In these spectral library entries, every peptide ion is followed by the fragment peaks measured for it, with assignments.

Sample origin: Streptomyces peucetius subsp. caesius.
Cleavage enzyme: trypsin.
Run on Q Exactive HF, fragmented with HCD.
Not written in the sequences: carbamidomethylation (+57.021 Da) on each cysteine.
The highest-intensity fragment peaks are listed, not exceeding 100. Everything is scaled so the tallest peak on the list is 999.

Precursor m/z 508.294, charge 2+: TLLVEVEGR
[
72.082  200 "immonium V"
74.061  54 "a1"
84.045  71 "immonium E-H2O"
84.081  83
86.097  499 "immonium L/I"
86.102  11
101.072  103
102.055  49 "immonium E"
104.053  17
110.072  54
112.087  24 "immonium R-NH3"
113.071  13
114.092  27
115.087  45
116.071  15
120.081  69
127.087  17
129.103  85
130.066  35
130.087  12
136.076  60
141.066  13
141.103  14
142.123  22
143.118  64
147.113  23
155.082  16
157.110  17 "y1-H2O"
157.134  20
158.092  42 "y1-NH3"
159.076  21
159.093  19
169.134  18
170.060  28
171.113  17
171.149  13
173.092  27
173.129  44
175.119  170 "y1"
177.102  12
183.113  15
185.092  18
185.129  18
185.165  158 "int(LV-CO)"
187.072  14
187.107  23
187.144  999 "a2"
187.159  20
197.129  14 "b2-H2O"
198.124  19
199.108  14
199.181  24 "int(LL-CO)"
201.087  12
201.124  38 "int(VE-CO)"
213.160  71 "int(LV)"
215.118  17
215.139  560 "b2"
215.157  11
217.138  15
224.337  15
226.119  42
227.175  17 "int(LL)"
229.117  38 "int(VE)"
232.141  128 "y2"
246.156  15
283.203  18
297.157  16
298.176  22
326.146  14
328.224  98 "b3"
342.205  28 "int(LVE)"
347.205  12
361.184  40 "y3"
446.270  13
451.268  12
458.308  14
460.252  114 "y4"
494.273  28
503.338  14
545.335  13
571.285  40 "y5-H2O"
572.280  20
573.361  13
574.377  20
582.324  18
589.295  275 "y5"
602.365  70
612.321  19
619.327  14
623.317  15
632.336  15
644.406  14
645.412  23
688.363  286 "y6"
694.350  24
701.436  20
711.349  12
718.387  11
789.430  31
801.448  269 "y7"
]
How sure: 99%

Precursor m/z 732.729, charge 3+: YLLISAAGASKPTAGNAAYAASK
[
159.077  58 "int(SA)"
171.113  39 "int(PT-CO)"
173.129  38 "int(IS-CO)"
175.119  109
198.124  67
199.108  40 "int(PT)"
199.181  180 "int(LL-CO)"
200.103  41 "int(AAG)"
201.124  45 "int(IS)"
209.105  30
216.098  53 "int(GAS)"
216.135  274 "y2-H2O"
226.119  54
227.176  129 "int(LL)"
228.134  58
230.113  69 "int(SAA)"
231.151  44
234.146  154 "y2"
243.145  43
249.160  999 "a2"
249.190  36
254.151  42 "int(ISA-H2O)"
256.130  30
259.142  32 "b2-H2O"
269.125  117
269.157  45
272.162  37 "int(ISA)"
277.155  920 "b2"
287.136  113 "int(SAAG)"
287.170  36 "y3-H2O"
295.145  44
301.531  40
304.131  34
305.183  119 "y3"
314.207  33 "int(LIS)"
326.184  53
330.177  46
340.161  65
343.198  44 "int(ISAA)"
345.217  65
346.176  38
357.176  36
358.172  82
373.209  58
376.220  148 "y4"
390.239  292 "b3"
405.231  33
407.238  48
409.183  50
417.213  85
427.188  48
445.201  31
453.242  33
460.241  35
471.262  45
506.312  54
512.246  32 "int(PTAGNA)"
539.284  80 "y5"
540.279  41
542.774  41
561.284  35 "y12++"
610.320  57 "y6"
633.368  66
681.354  42 "y7"
695.376  32
712.404  68
713.410  70
714.403  32
768.394  62 "y17++"
803.910  38 "y18++"
845.519  42
847.434  139 "y19++"
848.418  45
852.419  81 "y9"
856.464  137
857.470  181
903.978  61 "y20++"
904.469  84
923.466  63 "y10"
927.503  132
928.502  199
929.494  65 "b10-H2O"
960.503  62 "y21++"
961.021  51
974.555  35
1024.499  38 "y11"
1040.576  59
1041.589  122
1089.584  65
1103.550  86 "y12-H2O"
1121.561  612 "y12"
1160.588  33
1188.652  142
1189.627  69
1236.643  35
1249.642  40 "y13"
1250.630  34
1335.737  62
1336.704  79 "y14"
1464.729  30 "y16"
]
How sure: 99%